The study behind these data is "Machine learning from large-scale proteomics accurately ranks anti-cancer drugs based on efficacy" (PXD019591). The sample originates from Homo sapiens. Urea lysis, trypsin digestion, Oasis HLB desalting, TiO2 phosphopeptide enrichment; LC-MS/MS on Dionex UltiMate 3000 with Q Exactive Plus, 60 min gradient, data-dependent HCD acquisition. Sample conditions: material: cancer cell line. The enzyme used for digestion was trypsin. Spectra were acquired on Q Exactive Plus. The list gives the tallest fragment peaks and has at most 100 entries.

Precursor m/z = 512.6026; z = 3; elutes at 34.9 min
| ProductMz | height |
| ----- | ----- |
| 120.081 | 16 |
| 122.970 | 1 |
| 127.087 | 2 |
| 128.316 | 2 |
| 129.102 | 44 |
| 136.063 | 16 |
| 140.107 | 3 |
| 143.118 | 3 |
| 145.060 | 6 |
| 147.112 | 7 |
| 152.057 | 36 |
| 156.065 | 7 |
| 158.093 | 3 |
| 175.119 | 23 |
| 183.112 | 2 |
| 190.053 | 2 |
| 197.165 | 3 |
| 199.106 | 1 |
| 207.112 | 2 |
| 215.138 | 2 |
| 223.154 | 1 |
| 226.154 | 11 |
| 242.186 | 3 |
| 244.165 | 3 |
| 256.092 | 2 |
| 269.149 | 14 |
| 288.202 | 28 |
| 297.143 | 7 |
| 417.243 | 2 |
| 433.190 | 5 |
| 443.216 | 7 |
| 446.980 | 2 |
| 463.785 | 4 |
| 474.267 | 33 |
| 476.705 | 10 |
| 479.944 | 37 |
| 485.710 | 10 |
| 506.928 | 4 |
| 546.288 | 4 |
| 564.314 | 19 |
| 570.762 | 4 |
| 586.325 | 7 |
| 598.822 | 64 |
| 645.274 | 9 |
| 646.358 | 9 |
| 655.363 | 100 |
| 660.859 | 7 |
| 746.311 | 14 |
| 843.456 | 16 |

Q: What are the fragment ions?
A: 158.093 [y1-NH3]; 175.119 [y1]; 199.106 [PT internal]; 242.186 [b2]; 288.202 [y2]; 417.243 [y3]; 479.944 [precursor-H3PO4+++]; 506.928 [precursor-NH3+++]; 546.288 [y4]; 564.314 [y9++]; 598.822 [y10-H3PO4++]; 655.363 [y11-H3PO4++]; 843.456 [y7]

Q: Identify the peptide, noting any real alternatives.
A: KLS[Phospho]QRPTVEELR - confident, 99%

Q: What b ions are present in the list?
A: b2.

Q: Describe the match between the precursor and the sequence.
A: Calc. m/z 512.6029, error -0.6 ppm.

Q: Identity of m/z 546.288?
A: The signal at m/z 546.288 corresponds to y4, namely the last 4 residues (EELR), charge 1+.

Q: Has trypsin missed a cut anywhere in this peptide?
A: The enzyme failed to cut after K1, giving a count of 1.